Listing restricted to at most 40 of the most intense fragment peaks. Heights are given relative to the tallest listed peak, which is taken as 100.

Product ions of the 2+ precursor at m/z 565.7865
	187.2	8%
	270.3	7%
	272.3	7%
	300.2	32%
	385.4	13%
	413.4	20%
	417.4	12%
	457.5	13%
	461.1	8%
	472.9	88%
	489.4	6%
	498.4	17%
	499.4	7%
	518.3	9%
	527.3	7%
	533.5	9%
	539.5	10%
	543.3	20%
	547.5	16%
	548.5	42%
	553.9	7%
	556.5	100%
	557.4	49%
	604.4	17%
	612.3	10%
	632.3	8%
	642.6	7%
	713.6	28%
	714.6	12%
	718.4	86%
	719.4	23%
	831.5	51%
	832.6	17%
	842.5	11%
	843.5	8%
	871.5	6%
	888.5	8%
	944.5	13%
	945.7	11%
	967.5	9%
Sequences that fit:
* GELLNDDNIK [firm]
Modifications: none
Elemental formula: C47H79N13O19
Precursor error: -2.7 ppm
Matched intensity: 60%
Cleavages seen: 6 of 9
Observed mass: 1129.558 Da
Residues whose order the peaks leave open: G1-E2, D7-N8, I9-K10
Assigned peaks: b(2) 187.2, a(3) 272.3, b(3) 300.2, b(4) 413.4, y(8)^2 472.9, y(4) 489.4, b(5) 527.3, precursor-H2O^2 556.5, y(5) 604.4, b(6) 642.6, y(6) 718.4, y(6) isotope 719.4, y(7) 831.5, y(7) isotope 832.6, b(8) 871.5, y(8) 944.5, b(9)-NH3 967.5

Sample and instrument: Species in the dataset: Bathymodiolus thermophilus and Bathymodiolus azoricus. Conditions of this sample: material: gill tissue. Protease: trypsin. Fragments were measured at unit resolution, so match them within 0.5 m/z.